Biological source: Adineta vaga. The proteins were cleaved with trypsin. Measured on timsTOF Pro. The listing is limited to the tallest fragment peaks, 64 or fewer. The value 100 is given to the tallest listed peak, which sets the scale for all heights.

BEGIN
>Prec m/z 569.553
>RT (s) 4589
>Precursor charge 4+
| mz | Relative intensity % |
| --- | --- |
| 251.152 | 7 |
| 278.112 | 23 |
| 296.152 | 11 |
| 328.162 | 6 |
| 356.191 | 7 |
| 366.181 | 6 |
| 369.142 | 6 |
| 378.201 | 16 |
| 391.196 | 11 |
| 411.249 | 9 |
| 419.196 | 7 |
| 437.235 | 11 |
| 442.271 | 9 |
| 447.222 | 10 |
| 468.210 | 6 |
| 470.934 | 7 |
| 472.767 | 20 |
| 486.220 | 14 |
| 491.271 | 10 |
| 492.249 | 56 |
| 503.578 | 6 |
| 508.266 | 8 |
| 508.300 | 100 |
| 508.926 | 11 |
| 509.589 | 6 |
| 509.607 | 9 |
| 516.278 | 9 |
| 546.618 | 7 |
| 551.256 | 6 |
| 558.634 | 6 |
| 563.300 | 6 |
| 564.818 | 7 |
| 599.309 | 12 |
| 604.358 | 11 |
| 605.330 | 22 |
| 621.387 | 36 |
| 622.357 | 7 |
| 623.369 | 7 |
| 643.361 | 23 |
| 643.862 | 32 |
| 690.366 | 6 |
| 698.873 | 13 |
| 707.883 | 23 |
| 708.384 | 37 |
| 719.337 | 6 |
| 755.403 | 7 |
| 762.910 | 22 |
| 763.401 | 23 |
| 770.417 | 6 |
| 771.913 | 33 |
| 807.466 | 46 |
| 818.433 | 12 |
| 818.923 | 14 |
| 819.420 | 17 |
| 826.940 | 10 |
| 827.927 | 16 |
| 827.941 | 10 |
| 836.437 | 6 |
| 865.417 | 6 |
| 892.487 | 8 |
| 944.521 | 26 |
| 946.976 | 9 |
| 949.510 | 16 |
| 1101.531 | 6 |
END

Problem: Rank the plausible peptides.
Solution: TLYNIQQELDLHWIPVHR
Match probability: 99%

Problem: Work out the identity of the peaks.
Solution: y(3) (411.25); y(4) (508.30); y(5) (621.39); y(6) (807.47); y(7) (944.52); y(7)(2+) (472.77); y(10)(2+) (643.36); y(11)(2+) (707.88); y(12)(2+) (771.91); y(14)(2+) (892.49); y(15)(2+) (949.51); b(3) (378.20); b(4) (492.25); b(5) (605.33); b(13)(2+) (827.93); y(4)-NH3 (491.27); y(5)-NH3 (604.36); y(11)-H2O(2+) (698.87); y(12)-H2O(2+) (762.91); y(12)-NH3(2+) (763.40); y(13)-H2O(2+) (826.94); b(13)-H2O(2+) (818.92); int LH (251.15); int YN (278.11); int NIQ (356.19); int DLH (366.18); int LYN (391.20); int QELD (486.22); y(10)(2+) iso1 (643.86); y(11)(2+) iso1 (708.38); b(13)-H2O(2+) iso1 (819.42)